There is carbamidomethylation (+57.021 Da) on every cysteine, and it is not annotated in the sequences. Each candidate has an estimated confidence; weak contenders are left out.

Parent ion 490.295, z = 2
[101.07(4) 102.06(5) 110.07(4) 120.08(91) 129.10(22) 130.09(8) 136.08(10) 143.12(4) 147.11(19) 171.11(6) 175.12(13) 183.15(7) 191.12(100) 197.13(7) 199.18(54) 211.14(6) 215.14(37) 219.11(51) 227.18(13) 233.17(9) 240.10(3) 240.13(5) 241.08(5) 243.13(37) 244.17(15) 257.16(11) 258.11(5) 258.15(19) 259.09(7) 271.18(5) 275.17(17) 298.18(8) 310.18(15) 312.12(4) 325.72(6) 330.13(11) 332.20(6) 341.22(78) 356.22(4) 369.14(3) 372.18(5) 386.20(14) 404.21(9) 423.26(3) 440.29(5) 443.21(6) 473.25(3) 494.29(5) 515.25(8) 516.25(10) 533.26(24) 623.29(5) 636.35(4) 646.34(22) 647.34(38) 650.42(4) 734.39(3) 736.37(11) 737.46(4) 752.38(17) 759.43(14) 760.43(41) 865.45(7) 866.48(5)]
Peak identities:
147.11	y1 +K
244.17	y2 +P
341.22	y3 +P
440.29	y4 +V
650.42	y6 +PL
325.72	y6^2
737.46	y7 +S
243.13	b2 +LE
129.10	y1-H2O
130.09	y1-NH3
423.26	y4-NH3
215.14	a2
298.18	internal SPL
102.06	E immonium
Ranking:
1. LESPLVPPK [almost certain]
Formula: C46H78N10O13; Monoisotopic mass: 978.5750 Da; Cleavages seen: 6 of 8; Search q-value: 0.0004; Protein: MAM domain-containing protein (DPMN_011710, A0A9D4N124)

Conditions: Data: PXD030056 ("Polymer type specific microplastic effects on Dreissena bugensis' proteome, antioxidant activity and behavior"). Biological source: Dreissena rostriformis bugensis. Protease for the digest: trypsin. These spectra were measured on Q Exactive HF-X.